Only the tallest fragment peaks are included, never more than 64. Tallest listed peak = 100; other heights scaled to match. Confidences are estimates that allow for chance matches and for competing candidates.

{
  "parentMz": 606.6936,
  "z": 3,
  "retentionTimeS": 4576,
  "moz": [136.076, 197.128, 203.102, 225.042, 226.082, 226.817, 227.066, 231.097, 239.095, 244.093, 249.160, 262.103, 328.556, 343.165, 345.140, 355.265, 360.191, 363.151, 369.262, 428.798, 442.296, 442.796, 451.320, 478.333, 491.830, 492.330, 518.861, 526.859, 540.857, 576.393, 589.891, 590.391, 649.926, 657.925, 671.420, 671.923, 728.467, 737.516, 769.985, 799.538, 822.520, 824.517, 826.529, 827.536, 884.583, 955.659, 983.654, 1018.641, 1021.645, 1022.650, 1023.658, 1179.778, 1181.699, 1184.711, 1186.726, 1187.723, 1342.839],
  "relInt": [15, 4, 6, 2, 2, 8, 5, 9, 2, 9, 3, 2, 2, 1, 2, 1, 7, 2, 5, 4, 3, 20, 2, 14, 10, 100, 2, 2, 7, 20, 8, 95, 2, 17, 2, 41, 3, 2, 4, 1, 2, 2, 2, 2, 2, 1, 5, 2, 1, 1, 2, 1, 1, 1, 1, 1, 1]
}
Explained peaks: immonium Y at 136.076, internal VP at 197.128, internal TE-CO at 203.102, internal TE at 231.097, y2-H2O at 244.093, y2 at 262.103, y3-H2O at 345.140, internal PVY at 360.191, y3 at 363.151, b1(2+) at 369.262, b2(2+) at 442.796, b3(2+) at 492.330, b4(2+) at 540.857, b5(2+) at 590.391, b6(2+) at 671.923, b7(2+) at 728.467, b1 at 737.516, b8-H2O(2+) at 769.985, b2 at 884.583, a3 at 955.659, b3 at 983.654, b5 at 1179.778, b6 at 1342.839
Putative peptide: (+304.21)-K(+304.21)FVPVYITEN - 99%
Modifications: a TMTpro tag on the N-terminus and a TMTpro tag on K1; Formula: C74[13C]14H138N14[15N]4O22; Monoisotopic mass: 1817.0584 Da; Mass error: +0.3 ppm; Share of listed intensity explained: 72%; Bonds covered: 8 of 9; Protein match: Small ribosomal subunit protein uS19 (rpsS, Q6MJ18); Location: 56-65; Measured neutral mass: 1817.059 Da; Residues whose order the peaks leave open: E9-N10

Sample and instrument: The sample was digested using trypsin. The instrument was Orbitrap Fusion Lumos.